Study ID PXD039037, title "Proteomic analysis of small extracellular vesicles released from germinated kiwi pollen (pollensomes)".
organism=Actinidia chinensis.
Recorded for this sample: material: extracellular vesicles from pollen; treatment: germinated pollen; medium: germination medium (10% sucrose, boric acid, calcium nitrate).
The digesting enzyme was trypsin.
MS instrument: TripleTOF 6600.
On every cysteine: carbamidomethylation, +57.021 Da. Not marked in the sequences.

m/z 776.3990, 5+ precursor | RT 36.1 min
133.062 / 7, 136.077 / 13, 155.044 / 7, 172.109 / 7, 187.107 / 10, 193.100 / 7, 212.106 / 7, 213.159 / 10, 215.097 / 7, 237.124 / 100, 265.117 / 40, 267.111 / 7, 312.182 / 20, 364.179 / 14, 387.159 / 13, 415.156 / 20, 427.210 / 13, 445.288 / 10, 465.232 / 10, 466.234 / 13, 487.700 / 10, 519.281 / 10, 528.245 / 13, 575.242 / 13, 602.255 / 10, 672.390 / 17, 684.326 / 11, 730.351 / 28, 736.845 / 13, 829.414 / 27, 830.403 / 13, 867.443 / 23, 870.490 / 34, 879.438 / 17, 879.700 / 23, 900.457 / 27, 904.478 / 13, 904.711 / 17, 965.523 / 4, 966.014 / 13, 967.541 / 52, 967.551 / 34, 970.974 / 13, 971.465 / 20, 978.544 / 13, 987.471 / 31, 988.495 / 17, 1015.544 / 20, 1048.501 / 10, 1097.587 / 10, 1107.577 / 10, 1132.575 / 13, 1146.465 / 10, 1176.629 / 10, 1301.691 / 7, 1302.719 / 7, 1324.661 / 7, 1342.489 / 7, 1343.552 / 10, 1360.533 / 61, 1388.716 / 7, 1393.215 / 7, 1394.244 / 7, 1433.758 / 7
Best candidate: TYVTERPVNAVAMSPLLDHVVLGGGQDASAVTTTDHR - probable
Modifications: none
Formula: C166H269N49O56S
Theoretical neutral mass: 3876.9428 Da
Matched intensity: 36%
Bonds covered: 13 of 36
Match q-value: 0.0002
Precursor neutral mass: 3876.959 Da
Ions assigned: 136.077 = Y immonium | 237.124 = a2 | 265.117 = b2 | 312.182 = y2 | 427.210 = y3 | 465.232 = b4 | 528.245 = y4 | 730.351 = y6 | 736.845 = y15^2 | 829.414 = y7 | 830.403 = b7-NH3 | 900.457 = y8 | 970.974 = b18-NH3^2 | 987.471 = y9 | 1097.587 = b20^2 | 1301.691 = b12 | 1324.661 = y26^2